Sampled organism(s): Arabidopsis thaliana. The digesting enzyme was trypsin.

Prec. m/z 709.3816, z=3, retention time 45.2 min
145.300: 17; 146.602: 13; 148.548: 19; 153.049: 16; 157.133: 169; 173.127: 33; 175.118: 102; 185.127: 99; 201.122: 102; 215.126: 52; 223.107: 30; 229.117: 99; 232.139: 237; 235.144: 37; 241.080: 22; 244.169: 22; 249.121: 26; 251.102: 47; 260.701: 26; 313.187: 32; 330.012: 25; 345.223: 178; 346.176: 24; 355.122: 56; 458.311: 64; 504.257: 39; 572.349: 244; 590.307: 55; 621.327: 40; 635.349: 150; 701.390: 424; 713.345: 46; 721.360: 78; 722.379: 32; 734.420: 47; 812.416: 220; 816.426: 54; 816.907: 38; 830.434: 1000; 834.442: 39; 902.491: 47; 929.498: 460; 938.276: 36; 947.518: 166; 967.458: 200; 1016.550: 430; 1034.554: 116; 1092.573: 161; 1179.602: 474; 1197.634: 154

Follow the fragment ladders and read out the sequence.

Precursor: m/z 709.3816; charge: 3+; neutral mass: 2125.123 Da.

y series, C-terminal end first, starting from the mass of water plus a proton (19.018):
y1 175.118: +156.100 = R
y2 232.139: +57.021 = G
y3 345.223: +113.084 = L/I
y4 458.311: +113.088 = L/I
y5 572.349: +114.038 = N
y6 701.390: +129.041 = E
y7 830.434: +129.044 = E
y8 929.498: +99.064 = V
y9 1092.573: +163.075 = Y
y10 1179.602: +87.029 = S
Between the last y ion and the whole peptide (MH+): 946.53 = a stretch that the mass alone does not identify

b-ion ladder, read starting at the N-terminus, from a single proton (1.007):
b2 185.127: +184.120 = possibly A + L/I (order not shown)
b3 313.187: +128.060 = Q
b ion 721.360: +408.173 = a stretch that the mass alone does not identify
b ion 834.442: +113.082 = L/I
b ion 947.518: +113.076 = L/I
b ion 1034.554: +87.036 = S
b ion 1197.634: +163.080 = Y

From these steps alone: {184.120}Q{408.173}LLSYVEENLLGR. Read L as L or I.

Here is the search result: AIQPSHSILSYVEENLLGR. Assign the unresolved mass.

AI accounts for the 184.120 gap (calc. 184.121).
PSHS accounts for the 408.173 gap (calc. 408.176).
Total: 2125.117 Da calculated, 2125.123 Da from the precursor.

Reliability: near certain, 99%
Assignments:
mz,ion
175.12,y1
232.14,y2
345.22,y3
458.31,y4
572.35,y5
701.39,y6
830.43,y7
929.50,y8
1092.57,y9
1179.60,y10
590.31,y10(2+)
185.13,b2
313.19,b3
721.36,b7
834.44,b8
947.52,b9
1034.55,b10
1197.63,b11
812.42,y7-18
816.43,b8-18
1016.55,b10-18
157.13,a2
173.13,internal-SI-28
201.12,internal-SI
223.11,internal-SY-28
229.12,internal-VE
251.10,internal-SY
635.35,internal-PSHSIL